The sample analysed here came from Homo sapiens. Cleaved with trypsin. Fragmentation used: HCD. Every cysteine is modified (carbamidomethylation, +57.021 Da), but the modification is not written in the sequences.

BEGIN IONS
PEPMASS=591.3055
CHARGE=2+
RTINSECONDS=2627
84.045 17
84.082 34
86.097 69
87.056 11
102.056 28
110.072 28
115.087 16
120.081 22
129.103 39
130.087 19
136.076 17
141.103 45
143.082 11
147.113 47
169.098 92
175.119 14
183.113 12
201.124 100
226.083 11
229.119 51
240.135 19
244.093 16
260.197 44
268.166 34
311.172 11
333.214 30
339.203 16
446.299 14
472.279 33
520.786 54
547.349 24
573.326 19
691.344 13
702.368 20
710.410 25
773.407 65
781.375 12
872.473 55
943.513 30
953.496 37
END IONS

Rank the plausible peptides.
VENEYTISVK
Match confidence: secure

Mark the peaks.
  84.045 E-H2O immonium
  84.082 K-NH3 immonium
  86.097 L/I immonium
  87.056 N immonium
  102.056 E immonium
  129.103 y1-H2O
  130.087 y1-NH3
  136.076 Y immonium
  147.113 y1
  201.124 a2
  229.119 b2
  333.214 y3
  446.299 y4
  547.349 y5
  710.410 y6
  953.496 y8

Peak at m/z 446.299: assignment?
The identity of the m/z 446.299 peak is y4: the last 4 residues (ISVK), charge 1+.

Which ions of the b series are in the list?
b2.